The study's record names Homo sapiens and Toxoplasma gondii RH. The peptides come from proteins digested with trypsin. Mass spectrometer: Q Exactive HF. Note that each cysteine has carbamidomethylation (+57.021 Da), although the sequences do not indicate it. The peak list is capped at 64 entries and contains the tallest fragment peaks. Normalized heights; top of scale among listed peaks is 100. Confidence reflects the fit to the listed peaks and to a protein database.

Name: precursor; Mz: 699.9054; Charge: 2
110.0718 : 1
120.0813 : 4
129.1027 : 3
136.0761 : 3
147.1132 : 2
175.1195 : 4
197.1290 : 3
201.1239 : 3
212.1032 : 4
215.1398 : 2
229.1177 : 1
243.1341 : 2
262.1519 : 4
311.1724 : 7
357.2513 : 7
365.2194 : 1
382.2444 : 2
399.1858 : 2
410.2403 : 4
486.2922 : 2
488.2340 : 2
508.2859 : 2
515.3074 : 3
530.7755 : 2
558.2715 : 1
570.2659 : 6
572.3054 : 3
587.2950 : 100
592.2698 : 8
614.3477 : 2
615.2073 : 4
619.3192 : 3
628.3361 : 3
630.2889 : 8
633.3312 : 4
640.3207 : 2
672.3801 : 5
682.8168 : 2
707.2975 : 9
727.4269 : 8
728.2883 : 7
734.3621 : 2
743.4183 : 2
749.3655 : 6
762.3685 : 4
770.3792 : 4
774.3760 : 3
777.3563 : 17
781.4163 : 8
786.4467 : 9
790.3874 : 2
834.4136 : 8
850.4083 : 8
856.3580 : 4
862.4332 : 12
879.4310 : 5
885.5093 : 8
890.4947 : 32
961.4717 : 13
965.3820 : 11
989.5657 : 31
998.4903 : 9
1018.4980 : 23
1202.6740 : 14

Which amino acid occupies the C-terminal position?
K = lysine.

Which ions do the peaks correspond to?
147.1132 [y1 +K] | 357.2513 [y3 +PL] | 486.2922 [y4 +E] | 614.3477 [y5 +Q] | 727.4269 [y6 +L] | 890.4947 [y7 +Y] | 989.5657 [y8 +V] | 1202.6740 [y10 +NV] | 197.1290 [b2 +VP] | 311.1724 [b3 +N] | 410.2403 [b4 +V] | 672.3801 [b6 +VY] | 129.1027 [y1-H2O] | 382.2444 [a4] | 136.0761 [imm. Y]

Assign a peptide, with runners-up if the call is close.
VPNVVYLQEPLK
P(correct): 0.99

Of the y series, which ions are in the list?
y1, y3, y4, y5, y6, y7, y8 and y10.

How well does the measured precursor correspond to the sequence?
The theoretical m/z is 699.9032, which gives an error of +3.1 ppm.